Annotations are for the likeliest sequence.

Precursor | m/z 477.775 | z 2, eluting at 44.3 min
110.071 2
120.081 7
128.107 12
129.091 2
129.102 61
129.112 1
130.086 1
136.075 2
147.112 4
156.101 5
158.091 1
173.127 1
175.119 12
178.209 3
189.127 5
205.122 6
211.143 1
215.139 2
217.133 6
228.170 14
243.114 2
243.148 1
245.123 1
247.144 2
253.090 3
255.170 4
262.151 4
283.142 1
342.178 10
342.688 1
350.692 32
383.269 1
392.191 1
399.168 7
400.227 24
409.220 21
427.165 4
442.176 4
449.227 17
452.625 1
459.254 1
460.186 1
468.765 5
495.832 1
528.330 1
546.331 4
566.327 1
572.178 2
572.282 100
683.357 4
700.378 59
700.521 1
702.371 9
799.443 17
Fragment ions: 175.119 y1, 262.151 y2, 409.220 y3, 572.282 y4, 700.378 y5, 350.692 y5^2+, 799.443 y6, 400.227 y6^2+, 156.101 b1, 255.170 b2, 383.269 b3, 546.331 b4, 158.091 y1-NH3, 245.123 y2-NH3, 392.191 y3-NH3, 683.357 y5-NH3, 342.178 y5-NH3^2+, 128.107 a1, 468.765 parent-H2O^2+, 228.170 internal-VK, 120.081 imm(F), 129.112 imm(R), 136.075 imm(Y)
Rank 1: (+42.01)-LVKYFSR [highly likely]
Molecular formula: C46H71N11O11
Calculated mass: 953.5335 Da
Explained intensity: 69%
Bonds covered: 6 of 6
Observed mass: 953.535 Da

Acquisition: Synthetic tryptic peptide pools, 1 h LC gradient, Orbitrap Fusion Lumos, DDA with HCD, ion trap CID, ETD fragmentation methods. Sample details: run type: standard; material: synthetic tryptic peptide pool. The peptide ions were fragmented by HCD. Sample: chemically synthesised peptides.